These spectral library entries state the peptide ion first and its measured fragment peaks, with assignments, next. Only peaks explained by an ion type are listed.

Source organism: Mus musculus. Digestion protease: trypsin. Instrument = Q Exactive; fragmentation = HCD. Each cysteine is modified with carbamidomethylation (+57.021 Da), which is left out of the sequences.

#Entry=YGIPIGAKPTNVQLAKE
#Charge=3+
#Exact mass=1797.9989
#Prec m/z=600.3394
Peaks
136.075 / 100 Y immonium
221.091 / 68 b2
242.149 / 22 internal IGA
268.165 / 26 internal GIP
276.154 / 46 y2
339.202 / 26 internal PIGA
347.191 / 17 y3
460.275 / 13 y4
467.297 / 19 internal PIGAK
489.282 / 16 y14+++
588.333 / 14 y5
628.353 / 34 y12++
684.896 / 20 y13++
733.421 / 51 y14++
999.546 / 64 y9
1255.696 / 15 y12
Posterior probability: 99%